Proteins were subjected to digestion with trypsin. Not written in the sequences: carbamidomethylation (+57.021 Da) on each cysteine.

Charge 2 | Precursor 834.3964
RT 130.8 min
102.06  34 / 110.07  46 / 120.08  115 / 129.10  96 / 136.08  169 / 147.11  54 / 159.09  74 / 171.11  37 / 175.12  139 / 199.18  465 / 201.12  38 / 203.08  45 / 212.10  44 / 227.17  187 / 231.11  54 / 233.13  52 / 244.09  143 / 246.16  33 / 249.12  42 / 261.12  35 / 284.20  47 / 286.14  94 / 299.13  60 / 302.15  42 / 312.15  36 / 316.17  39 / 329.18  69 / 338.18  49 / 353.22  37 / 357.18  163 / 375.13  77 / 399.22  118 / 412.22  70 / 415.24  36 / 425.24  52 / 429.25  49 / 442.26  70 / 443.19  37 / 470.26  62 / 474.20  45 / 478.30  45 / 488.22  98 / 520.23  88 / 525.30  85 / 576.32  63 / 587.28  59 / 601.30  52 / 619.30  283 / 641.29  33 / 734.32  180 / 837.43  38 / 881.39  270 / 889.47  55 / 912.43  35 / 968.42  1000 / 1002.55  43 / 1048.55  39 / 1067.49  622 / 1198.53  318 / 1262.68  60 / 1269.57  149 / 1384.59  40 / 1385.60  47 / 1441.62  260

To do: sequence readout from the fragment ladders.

The neutral mass is 1666.778 Da for the 2+ precursor at m/z 834.3964.

Reading from the C-terminal end, the y series starts at water plus a proton (19.018):
y1 175.12: +156.10 = R
y2 246.16: +71.04 = A
y4 520.23: +274.07 = maybe C(+57.02) + N; order not shown
y5 619.30: +99.07 = V
y6 734.32: +115.02 = D
y7 881.39: +147.07 = F
y8 968.42: +87.03 = S
y9 1067.49: +99.07 = V
y10 1198.53: +131.04 = M
y11 1269.57: +71.04 = A
y12 1384.59: +115.02 = D
y13 1441.62: +57.03 = G
From the last y ion to the intact peptide (MH+): 226.17 = a mass that would fit L/I + L/I

The b ions, taken from the N-terminus, build up from a proton (1.007):
b2 227.17: +226.16 = a mass that would fit L/I + L/I
b3 284.20: +57.03 = G
b4 399.22: +115.02 = D
b5 470.26: +71.04 = A
b6 601.30: +131.04 = M

These steps get as far as [226.16]GDAMVSFDV[274.07]AR, leaving the gaps open.

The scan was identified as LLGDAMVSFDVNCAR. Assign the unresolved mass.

226.16 Da is LL, whose residues add up to 226.168.
274.07 Da is NC[+57.0215], whose residues add up to 274.074.
Calculated mass 1666.781 Da; observed 1666.778 Da.

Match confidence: 99%
Assignments: 120.08 is immonium F; 171.11 is internal-LG; 175.12 is y1; 199.18 is a2; 203.08 is internal-AM; 227.17 is b2; 244.09 is internal-GDA; 246.16 is y2; 284.20 is b3; 286.14 is internal-LGD; 302.15 is internal-AMV; 357.18 is internal-LGDA; 375.13 is internal-GDAM; 399.22 is b4; 442.26 is a5; 470.26 is b5; 520.23 is y4; 601.30 is b6; 619.30 is y5; 734.32 is y6; 881.39 is y7; 968.42 is y8; 1067.49 is y9; 1198.53 is y10; 1269.57 is y11; 1384.59 is y12; 1385.60 is y12 13C; 1441.62 is y13